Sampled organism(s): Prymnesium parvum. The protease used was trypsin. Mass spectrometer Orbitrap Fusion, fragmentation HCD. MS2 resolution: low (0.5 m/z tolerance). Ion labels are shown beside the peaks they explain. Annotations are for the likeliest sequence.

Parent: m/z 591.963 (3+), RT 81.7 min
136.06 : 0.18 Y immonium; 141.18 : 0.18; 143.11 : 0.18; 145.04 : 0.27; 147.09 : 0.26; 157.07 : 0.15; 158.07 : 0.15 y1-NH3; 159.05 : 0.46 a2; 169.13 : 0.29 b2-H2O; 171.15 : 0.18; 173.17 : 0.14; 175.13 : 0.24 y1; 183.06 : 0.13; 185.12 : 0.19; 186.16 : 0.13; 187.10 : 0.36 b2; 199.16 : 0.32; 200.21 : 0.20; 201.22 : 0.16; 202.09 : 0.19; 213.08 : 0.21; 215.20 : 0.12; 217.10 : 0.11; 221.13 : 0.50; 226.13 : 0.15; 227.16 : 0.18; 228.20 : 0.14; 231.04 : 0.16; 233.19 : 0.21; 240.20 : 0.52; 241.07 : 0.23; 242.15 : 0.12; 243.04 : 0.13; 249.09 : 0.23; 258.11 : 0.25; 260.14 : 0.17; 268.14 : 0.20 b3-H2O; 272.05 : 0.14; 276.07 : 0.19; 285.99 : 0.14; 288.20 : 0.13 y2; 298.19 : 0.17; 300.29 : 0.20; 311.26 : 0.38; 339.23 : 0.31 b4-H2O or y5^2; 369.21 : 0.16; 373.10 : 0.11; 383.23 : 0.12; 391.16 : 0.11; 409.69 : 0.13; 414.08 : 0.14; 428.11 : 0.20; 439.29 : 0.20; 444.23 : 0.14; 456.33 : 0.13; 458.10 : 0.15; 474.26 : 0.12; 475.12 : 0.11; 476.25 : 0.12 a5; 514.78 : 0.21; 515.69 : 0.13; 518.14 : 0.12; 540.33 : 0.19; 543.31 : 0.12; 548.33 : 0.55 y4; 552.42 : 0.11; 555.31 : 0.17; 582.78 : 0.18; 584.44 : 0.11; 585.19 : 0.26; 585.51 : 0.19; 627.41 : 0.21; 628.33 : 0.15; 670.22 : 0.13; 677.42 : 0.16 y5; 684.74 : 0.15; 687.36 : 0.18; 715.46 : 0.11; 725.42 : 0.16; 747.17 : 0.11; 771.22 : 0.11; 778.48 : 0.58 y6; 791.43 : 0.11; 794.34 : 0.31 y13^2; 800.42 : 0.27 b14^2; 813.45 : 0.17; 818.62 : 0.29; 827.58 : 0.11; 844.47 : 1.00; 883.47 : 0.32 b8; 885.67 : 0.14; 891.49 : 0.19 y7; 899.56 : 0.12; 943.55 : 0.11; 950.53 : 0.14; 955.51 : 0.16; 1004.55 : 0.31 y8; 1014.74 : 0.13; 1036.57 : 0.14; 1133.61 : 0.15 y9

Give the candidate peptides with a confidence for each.
#1 DAVAM[+15.9949]HELLTEPYLR 99%

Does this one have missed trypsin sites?
None.

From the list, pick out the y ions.
y1, y2, y4, y5, y6, y7, y8, y9 and y13.

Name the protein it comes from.
Uncharacterized protein (AB1Y20_001099, A0AB34KAA6), residues 405 to 419.

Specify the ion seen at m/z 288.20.
m/z 288.20 is y2: the last 2 residues (LR), charge 1+.